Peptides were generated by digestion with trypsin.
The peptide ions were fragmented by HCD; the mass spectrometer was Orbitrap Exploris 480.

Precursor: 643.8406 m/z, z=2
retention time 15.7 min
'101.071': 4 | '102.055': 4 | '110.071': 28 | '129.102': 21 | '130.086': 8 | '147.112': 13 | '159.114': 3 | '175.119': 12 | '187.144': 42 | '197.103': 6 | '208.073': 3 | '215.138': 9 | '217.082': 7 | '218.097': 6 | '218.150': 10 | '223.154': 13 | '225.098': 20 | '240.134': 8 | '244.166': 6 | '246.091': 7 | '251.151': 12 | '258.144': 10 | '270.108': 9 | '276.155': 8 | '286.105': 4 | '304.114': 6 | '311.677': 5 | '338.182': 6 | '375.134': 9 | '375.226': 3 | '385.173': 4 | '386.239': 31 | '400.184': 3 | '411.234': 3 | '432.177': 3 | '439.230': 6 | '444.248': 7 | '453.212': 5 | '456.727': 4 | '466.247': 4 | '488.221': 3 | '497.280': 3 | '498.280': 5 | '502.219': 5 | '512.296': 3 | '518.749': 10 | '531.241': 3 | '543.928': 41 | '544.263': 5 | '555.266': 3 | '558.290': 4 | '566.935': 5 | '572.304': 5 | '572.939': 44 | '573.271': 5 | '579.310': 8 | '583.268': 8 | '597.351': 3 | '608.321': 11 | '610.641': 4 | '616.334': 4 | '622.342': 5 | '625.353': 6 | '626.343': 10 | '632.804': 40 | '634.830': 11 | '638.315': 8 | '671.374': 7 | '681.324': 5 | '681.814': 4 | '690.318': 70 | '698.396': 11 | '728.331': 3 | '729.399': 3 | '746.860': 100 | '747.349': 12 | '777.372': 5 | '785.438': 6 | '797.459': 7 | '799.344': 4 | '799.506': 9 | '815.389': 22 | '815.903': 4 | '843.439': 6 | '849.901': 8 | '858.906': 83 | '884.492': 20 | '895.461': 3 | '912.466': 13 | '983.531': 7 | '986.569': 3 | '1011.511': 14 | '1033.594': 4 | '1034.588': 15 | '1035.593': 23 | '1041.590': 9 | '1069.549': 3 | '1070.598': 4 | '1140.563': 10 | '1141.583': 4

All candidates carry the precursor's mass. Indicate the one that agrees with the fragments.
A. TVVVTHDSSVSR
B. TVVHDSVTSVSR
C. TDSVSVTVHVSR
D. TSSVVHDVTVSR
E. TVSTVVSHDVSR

Which one? C, TDSVSVTVHVSR. b and y ions matched to peaks: 1 for A, 1 for B, 9 for C, 1 for D and 1 for E.

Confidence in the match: 99%
Fragment ions:
  110.071 imm H
  884.492 y(8)
  175.119 y(1)
  698.396 y(6)
  634.830 parent-H2O++
  217.082 b(2)
  797.459 y(7)
  304.114 b(3)
  498.280 y(4)
  286.105 b(3)-H2O
  1070.598 y(10)
  385.173 b(4)-H2O
  597.351 y(5)